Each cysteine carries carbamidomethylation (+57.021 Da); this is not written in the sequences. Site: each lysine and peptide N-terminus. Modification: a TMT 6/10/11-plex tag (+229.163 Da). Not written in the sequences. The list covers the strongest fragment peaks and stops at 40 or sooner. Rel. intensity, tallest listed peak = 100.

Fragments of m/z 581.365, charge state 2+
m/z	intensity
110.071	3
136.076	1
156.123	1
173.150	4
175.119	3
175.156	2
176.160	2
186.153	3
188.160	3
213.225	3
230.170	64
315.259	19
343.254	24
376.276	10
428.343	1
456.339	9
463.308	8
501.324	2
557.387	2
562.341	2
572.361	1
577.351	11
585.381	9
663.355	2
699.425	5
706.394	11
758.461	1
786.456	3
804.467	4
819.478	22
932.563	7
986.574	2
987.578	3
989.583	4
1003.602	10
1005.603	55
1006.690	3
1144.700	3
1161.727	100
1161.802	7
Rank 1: LSAVGEK
Certainty: favoured
Neutral mass: 1160.715 Da
Peak labels:
110.071	3	none
136.076	1	none
156.123	1	none
173.150	4	none
175.119	3	none
175.156	2	none
176.160	2	none
186.153	3	none
188.160	3	none
213.225	3	none
230.170	64	whole tag
315.259	19	a1
343.254	24	b1
376.276	10	y1
428.343	1	none
456.339	9	none
463.308	8	none
501.324	2	b3
557.387	2	none
562.341	2	y3
572.361	1	p-18(2+)
577.351	11	none
585.381	9	none
663.355	2	none
699.425	5	none
706.394	11	none
758.461	1	a6
786.456	3	b6
804.467	4	none
819.478	22	y6
932.563	7	none
986.574	2	none
987.578	3	none
989.583	4	none
1003.602	10	none
1005.603	55	none
1006.690	3	none
1144.700	3	none
1161.727	100	p
1161.802	7	none

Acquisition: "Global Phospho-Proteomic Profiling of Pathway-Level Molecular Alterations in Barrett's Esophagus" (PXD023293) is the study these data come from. The sample was taken from Homo sapiens. Experimental condition: material: esophageal biopsy; multiplexed: Barrett's esophagus, paired adjacent normal and non-Barrett's control biopsies. Proteins were cut into peptides with trypsin. Instrument of acquisition: Q Exactive HF-X. The software merged each recognised isotope cluster into one peak at charge 1.